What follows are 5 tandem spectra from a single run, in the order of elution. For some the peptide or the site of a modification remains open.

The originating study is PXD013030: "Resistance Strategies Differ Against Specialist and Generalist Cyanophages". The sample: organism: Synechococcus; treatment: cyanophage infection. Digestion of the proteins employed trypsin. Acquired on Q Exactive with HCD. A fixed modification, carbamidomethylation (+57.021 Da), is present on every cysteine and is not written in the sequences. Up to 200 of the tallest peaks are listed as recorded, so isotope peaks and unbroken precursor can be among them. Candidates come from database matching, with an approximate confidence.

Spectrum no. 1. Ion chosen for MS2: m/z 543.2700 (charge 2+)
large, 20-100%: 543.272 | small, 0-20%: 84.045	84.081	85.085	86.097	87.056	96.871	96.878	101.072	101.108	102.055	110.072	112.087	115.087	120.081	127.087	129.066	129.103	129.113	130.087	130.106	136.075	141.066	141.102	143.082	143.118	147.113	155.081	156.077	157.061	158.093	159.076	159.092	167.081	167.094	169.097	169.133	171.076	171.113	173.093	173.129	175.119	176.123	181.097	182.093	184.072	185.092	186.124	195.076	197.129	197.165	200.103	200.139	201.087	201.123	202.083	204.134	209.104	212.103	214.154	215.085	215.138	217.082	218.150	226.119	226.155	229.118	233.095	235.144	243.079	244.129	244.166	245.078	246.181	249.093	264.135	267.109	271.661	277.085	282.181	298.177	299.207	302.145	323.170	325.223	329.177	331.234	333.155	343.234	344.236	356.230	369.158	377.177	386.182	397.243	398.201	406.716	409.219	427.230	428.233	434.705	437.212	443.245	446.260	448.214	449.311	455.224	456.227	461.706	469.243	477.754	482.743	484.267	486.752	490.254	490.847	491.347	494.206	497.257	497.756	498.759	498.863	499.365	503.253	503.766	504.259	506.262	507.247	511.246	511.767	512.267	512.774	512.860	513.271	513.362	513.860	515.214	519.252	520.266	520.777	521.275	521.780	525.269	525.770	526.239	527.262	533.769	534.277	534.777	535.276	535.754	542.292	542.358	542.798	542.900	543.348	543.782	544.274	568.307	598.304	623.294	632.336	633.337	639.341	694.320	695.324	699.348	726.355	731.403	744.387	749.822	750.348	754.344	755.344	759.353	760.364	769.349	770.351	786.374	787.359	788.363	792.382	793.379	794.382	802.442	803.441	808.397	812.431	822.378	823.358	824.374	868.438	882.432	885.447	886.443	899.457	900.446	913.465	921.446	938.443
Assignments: 175.12 is y1; 101.07 is a1; 533.77 is precursor-H2O++; 264.14 is y4++; 885.45 is y7; 110.07 is imm H; 369.16 is b3-NH3; 527.26 is y4; 158.09 is y1-NH3; 84.05 is imm Q-NH3; 699.35 is y6; 159.09 is imm W; 695.32 is b6; 200.10 is b2; 598.30 is y5; 112.09 is imm R-NH3; 182.09 is b2-H2O; 886.44 is y7 M+1; 176.12 is y1 M+1; 386.18 is b3; 434.71 is y7-NH3++; 129.11 is imm R; 938.44 is y8-H2O
Plausible peptides:
- QAWTAHQSR isolated at M+1	50%
- another sequence or form	50%
Observed mass: 1084.525 Da (M+1 peak)

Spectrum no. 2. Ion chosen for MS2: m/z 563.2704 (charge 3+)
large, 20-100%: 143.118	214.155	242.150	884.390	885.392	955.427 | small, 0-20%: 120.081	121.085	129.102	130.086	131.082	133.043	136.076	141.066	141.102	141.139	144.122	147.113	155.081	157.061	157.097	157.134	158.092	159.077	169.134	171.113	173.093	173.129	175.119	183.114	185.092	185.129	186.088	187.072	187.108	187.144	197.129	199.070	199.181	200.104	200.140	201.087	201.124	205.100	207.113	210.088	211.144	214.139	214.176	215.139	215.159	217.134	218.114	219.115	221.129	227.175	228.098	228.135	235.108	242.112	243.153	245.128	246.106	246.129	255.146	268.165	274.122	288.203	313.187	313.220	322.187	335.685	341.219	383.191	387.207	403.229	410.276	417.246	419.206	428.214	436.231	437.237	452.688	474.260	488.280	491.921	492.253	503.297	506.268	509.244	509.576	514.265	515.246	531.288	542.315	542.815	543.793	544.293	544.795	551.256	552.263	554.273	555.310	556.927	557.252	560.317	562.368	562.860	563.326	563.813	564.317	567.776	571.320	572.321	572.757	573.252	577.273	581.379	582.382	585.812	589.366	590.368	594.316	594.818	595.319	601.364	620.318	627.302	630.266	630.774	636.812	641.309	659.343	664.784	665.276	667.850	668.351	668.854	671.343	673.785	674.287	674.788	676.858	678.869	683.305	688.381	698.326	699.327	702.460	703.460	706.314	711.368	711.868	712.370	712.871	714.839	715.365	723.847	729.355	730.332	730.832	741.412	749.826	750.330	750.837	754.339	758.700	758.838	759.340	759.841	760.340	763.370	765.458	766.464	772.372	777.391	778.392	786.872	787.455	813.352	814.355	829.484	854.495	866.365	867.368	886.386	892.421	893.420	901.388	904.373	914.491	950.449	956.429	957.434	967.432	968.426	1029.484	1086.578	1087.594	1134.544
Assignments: 143.12 is a2; 758.84 is y13++; 759.34 is y13++ M+1; 673.79 is y11++; 175.12 is y1; 171.11 is b2; 674.29 is y11++ M+1; 759.84 is y13++ M+2; 515.25 is y8++; 144.12 is a2 M+1; 228.14 is b3; 892.42 is y7; 777.39 is y6; 674.79 is y11++ M+2; 749.83 is y13-H2O++; 750.33 is y13-H2O++ M+1; 387.21 is internal LCL; 760.34 is y13++ M+3; 577.27 is y4; 730.33 is y12++; 893.42 is y7 M+1; 730.83 is y12++ M+1; 572.76 is y9++; 200.14 is a3; 556.93 is precursor-H2O+++; 158.09 is y1-NH3; 664.78 is y11-H2O++; 665.28 is y11-NH3++; 683.31 is b13-H2O++; 630.27 is y10++; 557.25 is precursor-NH3+++; 1029.48 is y8; 778.39 is y6 M+1; 417.25 is y3; 750.84 is y13-H2O++ M+2; 341.22 is b4; 133.04 is imm C(cam)
Plausible peptides:
- GLGLSDDHDSLCLER isolated at M+1	90%
Theoretical neutral mass: 1685.7679 Da
Explained intensity: 30%
Observed mass: 1686.789 Da (M+1 peak)
Order not fixed by the main ion series: G1-L2, S10-L11, L13-E14

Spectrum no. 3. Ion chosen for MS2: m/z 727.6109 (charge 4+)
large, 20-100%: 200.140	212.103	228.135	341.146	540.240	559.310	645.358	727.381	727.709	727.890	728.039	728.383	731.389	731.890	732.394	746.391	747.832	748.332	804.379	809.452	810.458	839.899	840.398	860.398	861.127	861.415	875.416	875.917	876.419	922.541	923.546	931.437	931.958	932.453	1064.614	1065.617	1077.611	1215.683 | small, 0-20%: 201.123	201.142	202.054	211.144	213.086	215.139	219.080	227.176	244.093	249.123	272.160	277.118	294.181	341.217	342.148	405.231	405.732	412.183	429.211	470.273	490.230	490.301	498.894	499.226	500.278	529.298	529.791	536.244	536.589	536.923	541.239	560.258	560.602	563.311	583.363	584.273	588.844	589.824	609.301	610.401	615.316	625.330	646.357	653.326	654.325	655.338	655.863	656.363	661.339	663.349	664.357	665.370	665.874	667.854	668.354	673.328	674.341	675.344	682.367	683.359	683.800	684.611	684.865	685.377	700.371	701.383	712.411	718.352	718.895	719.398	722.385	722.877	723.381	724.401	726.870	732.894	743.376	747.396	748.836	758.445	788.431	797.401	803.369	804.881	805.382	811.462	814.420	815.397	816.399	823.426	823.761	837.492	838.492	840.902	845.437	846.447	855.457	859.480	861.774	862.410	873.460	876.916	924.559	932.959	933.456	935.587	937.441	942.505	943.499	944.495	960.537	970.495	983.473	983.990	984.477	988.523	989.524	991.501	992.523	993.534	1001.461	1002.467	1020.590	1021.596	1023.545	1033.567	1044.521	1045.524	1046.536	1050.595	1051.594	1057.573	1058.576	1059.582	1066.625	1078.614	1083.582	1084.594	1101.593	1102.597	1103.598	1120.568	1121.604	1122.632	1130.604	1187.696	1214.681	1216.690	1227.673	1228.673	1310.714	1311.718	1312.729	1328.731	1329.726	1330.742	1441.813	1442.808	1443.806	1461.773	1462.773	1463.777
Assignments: 875.42 is b16++; 875.92 is b16++ M+1; 860.40 is y8; 932.45 is b17++ M+1; 747.83 is b13++; 931.44 is y9; 748.33 is b13++ M+1; 559.31 is y5; 876.42 is b16++ M+2; 931.96 is b17++; 804.38 is b14++; 839.90 is b15++; 840.40 is b15++ M+1; 1044.52 is y10; 536.59 is b14+++; 932.96 is b17++ M+2; 748.84 is b13++ M+2; 804.88 is b14++ M+1; 674.34 is y6; 876.92 is b16++ M+3; 536.92 is b14+++ M+1; 933.46 is b17++ M+3; 805.38 is b14++ M+2; 840.90 is b15++ M+2; 675.34 is y6 M+1; 1045.52 is y10 M+1; 498.89 is b13+++; 1046.54 is y10 M+2; 499.23 is b13+++ M+1; 272.16 is internal LAS
Plausible peptides:
- HLASM[+15.9949]ESRPDPEQIAALLAGEDPDSLK isolated at M+1	85%
- another sequence or form	15%
Theoretical neutral mass: 2905.4128 Da
Explained intensity: 22%
Observed mass: 2906.414 Da (M+1 peak)
Order not fixed by the main ion series: H1-Q13, G20-E21, P23-K27

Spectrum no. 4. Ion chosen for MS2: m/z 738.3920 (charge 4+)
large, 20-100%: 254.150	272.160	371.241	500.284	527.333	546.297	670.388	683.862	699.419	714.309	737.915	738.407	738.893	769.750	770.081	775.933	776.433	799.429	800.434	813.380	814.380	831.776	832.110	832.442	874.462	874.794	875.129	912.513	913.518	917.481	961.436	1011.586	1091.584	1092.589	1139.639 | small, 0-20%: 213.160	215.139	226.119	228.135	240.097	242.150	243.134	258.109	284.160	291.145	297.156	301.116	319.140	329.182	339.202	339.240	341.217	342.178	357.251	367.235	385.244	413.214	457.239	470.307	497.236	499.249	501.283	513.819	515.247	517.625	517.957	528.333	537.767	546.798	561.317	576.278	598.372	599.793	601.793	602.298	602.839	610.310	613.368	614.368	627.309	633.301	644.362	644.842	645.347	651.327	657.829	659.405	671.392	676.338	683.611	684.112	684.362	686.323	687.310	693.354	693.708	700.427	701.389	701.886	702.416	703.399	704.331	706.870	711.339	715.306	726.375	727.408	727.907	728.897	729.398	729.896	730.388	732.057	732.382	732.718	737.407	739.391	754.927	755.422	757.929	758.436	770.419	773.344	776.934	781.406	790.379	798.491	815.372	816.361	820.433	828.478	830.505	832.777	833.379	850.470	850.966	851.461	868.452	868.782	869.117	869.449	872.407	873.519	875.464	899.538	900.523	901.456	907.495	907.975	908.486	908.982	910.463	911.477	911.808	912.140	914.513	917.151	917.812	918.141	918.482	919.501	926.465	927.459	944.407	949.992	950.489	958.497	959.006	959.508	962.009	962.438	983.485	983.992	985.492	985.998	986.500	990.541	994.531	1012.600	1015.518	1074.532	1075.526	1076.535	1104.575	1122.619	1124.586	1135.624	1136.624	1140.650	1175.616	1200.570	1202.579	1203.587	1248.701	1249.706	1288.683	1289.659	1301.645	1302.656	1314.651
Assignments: 832.11 is y22+++ M+1; 874.79 is y23+++ M+1; 875.13 is y23+++ M+2; 831.78 is y22+++; 874.46 is y23+++; 775.93 is y14++; 832.44 is y22+++ M+2; 917.48 is y24+++ M+1; 769.75 is y21+++; 776.43 is y14++ M+1; 770.08 is y21+++ M+1; 917.81 is y24+++ M+2; 917.15 is y24+++; 875.46 is y23+++ M+3; 732.06 is y20+++; 918.14 is y24+++ M+3; 832.78 is y22+++ M+3; 770.42 is y21+++ M+2; 702.42 is y6; 727.41 is y13++; 517.63 is y14+++; 776.93 is y14++ M+2; 517.96 is y14+++ M+1; 962.01 is y18++; 1124.59 is b9; 329.18 is b3; 513.82 is y9++; 727.91 is y13++ M+1; 693.71 is y19+++; 830.51 is y7; 457.24 is b4
Plausible peptides:
- SLQQWLDRPSSTPPESNPVKDLLSVR isolated at M+1	50%
- another sequence or form	50%
Observed mass: 2949.539 Da (M+1 peak)

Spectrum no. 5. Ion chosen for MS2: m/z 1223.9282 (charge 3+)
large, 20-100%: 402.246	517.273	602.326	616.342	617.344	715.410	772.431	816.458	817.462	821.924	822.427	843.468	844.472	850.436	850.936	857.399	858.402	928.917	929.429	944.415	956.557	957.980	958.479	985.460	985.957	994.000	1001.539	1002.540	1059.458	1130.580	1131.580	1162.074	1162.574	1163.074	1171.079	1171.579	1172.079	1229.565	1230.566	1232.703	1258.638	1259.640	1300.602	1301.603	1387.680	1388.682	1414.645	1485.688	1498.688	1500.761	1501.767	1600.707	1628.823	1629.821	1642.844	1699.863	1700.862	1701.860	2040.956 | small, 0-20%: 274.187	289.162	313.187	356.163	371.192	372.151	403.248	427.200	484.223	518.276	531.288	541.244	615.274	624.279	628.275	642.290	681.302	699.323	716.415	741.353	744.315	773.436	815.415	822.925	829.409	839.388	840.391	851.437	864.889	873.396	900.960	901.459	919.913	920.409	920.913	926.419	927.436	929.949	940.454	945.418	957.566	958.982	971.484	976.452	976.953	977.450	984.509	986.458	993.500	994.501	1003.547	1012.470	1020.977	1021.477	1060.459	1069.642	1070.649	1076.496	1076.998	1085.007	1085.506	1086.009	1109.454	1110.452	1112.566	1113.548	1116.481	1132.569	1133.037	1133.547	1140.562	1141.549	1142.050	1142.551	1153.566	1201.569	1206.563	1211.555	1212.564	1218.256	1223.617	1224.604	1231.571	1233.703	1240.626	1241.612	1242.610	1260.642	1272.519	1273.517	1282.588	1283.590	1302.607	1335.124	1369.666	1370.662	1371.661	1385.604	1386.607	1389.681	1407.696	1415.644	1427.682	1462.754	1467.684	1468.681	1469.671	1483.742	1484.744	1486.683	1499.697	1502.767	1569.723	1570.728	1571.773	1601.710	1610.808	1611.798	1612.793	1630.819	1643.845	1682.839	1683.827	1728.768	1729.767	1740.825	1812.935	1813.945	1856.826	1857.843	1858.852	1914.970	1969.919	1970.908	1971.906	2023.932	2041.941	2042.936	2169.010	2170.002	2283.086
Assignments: 1001.54 is y9; 1387.68 is y12; 616.34 is y5; 517.27 is y4; 1699.86 is y15; 1258.64 is y11; 1130.58 is y10; 1500.76 is y13; 857.40 is b7; 1388.68 is y12 M+1; 816.46 is y7; 1700.86 is y15 M+1; 1002.54 is y9 M+1; 402.25 is y3; 1229.57 is b11; 1059.46 is b9; 1501.77 is y13 M+1; 715.41 is y6; 1628.82 is y14; 1300.60 is b12; 1259.64 is y11 M+1; 850.44 is y15++; 1629.82 is y14 M+1; 850.94 is y15++ M+1; 1131.58 is y10 M+1; 985.46 is b18++; 1230.57 is b11 M+1; 1600.71 is b15; 1485.69 is b14; 1301.60 is b12 M+1; 617.34 is y5 M+1; 928.92 is b17++; 1701.86 is y15 M+2; 858.40 is b7 M+1; 2040.96 is b19; 1414.65 is b13; 817.46 is y7 M+1; 985.96 is b18++ M+1; 1969.92 is b18; 1389.68 is y12 M+2; 1060.46 is b9 M+1; 1728.77 is b16; 1241.61 is y11-NH3; 1141.55 is b21++; 1970.91 is b18 M+1; 518.28 is y4 M+1; 1142.05 is b21++ M+1; 1601.71 is b15 M+1; 1812.94 is y16; 1857.84 is b17 M+1; 1486.68 is b14 M+1; 1085.51 is b20++ M+1; 1856.83 is b17; 744.32 is b6; 1611.80 is y14-NH3; 976.95 is b18-H2O++ M+1; 1813.95 is y16 M+1; 920.41 is b17-NH3++; 1415.64 is b13 M+1; 274.19 is y2; 1502.77 is y13 M+2; 1085.01 is b20++; 1729.77 is b16 M+1; 716.42 is y6 M+1; 1369.67 is y12-H2O; 1370.66 is y12-H2O M+1; 1142.55 is b21++ M+2; 1020.98 is b19++; 1630.82 is y14 M+2; 976.45 is b18-H2O++; 986.46 is b18++ M+2; 1133.04 is b21-NH3++; 1211.56 is b11-H2O; 839.39 is b7-H2O; 1021.48 is b19++ M+1; 926.42 is b8-H2O; 851.44 is y15++ M+2; 919.91 is b17-H2O++; 984.51 is y9-NH3; 1612.79 is y14-NH3 M+1; 1116.48 is b10; 1260.64 is y11 M+2; 2169.01 is b20; 1012.47 is b19-NH3++; 2170.00 is b20 M+1; 1682.84 is y15-NH3; 1212.56 is b11-H2O M+1; 1003.55 is y9 M+2; 1971.91 is b18 M+2; 313.19 is internal QLA; 977.45 is b18-H2O++ M+2; 1242.61 is y11-NH3 M+1; 1113.55 is y10-NH3; 1282.59 is b12-H2O; 1133.55 is b21-NH3++ M+1; 920.91 is b17-NH3++ M+1; 642.29 is b12-NH3++; 1112.57 is y10-H2O; 1468.68 is b14-H2O M+1; 1371.66 is y12-H2O M+2; 371.19 is internal QLE; 403.25 is y3 M+1; 615.27 is b5; 1302.61 is b12 M+2; 829.41 is a7; 1858.85 is b17 M+2; 1086.01 is b20++ M+2; 1201.57 is a11; 1483.74 is y13-NH3; 1610.81 is y14-H2O; 2023.93 is b19-NH3; 1076.50 is b20-NH3++; 372.15 is internal DQQ; 1240.63 is y11-H2O; 864.89 is b16++; 1231.57 is b11 M+2; 1467.68 is b14-H2O; 1283.59 is b12-H2O M+1; 1077.00 is b20-NH3++ M+1; 1484.74 is y13-NH3 M+1; 840.39 is b7-H2O M+1
Plausible peptides:
- EEAEREISN[+0.9840]GIANADQQLAQLEQEGQTVVDQVR isolated at M+1	90%
Theoretical neutral mass: 3667.7562 Da
Explained intensity: 66%
Observed mass: 3668.763 Da (M+1 peak)
Order not fixed by the main ion series: E1-R5, S8-N9, G25-Q26, V32-R33